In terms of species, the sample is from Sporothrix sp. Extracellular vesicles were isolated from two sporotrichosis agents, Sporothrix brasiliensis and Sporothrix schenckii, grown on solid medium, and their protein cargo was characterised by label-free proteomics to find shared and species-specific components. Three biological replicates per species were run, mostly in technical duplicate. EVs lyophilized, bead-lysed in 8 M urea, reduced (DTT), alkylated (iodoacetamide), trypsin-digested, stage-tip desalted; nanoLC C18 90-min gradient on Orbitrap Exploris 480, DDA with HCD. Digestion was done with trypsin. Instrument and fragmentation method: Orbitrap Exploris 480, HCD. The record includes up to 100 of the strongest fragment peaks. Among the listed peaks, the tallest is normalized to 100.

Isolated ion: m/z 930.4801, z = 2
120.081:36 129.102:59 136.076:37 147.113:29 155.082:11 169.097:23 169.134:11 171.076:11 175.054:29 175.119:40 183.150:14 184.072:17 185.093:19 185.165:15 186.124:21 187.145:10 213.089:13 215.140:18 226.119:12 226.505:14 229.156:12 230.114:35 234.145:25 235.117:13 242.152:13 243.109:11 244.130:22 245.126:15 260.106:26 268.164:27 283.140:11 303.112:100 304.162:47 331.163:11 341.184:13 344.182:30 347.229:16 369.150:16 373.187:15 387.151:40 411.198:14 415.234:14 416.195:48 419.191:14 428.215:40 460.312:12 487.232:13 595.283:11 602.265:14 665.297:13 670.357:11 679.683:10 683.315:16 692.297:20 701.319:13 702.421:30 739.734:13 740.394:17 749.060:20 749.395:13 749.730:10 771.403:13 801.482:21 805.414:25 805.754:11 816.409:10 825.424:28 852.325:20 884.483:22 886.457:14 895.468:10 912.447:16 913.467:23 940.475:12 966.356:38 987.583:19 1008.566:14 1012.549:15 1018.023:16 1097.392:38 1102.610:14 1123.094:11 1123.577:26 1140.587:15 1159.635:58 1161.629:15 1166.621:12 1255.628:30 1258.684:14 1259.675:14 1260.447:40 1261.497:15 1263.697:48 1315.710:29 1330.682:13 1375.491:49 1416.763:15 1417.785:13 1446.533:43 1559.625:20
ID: GSGAGGGTGVGDSVVNQLLSK
Reliability: 99%
Other contenders: nothing close
Mods: none | Precursor mass error: +3.9 ppm | Matched intensity: 18% | Backbone bonds with an ion: 11 of 20 | Measured neutral mass: 1858.946 Da | Residues whose order the peaks leave open: G1-G7, G9-V10, S13-V14, N16-Q17
Fragment annotation: 129.102 y1-H2O, 147.113 y1, 184.072 b3-H2O, 234.145 y2, 347.229 y3, 369.150 b6-H2O, 460.312 y4, 683.315 b10-H2O, 701.319 b10, 702.421 y6, 801.482 y7, 987.583 y9, 1102.610 y10, 1159.635 y11, 1315.710 y13, 1416.763 y14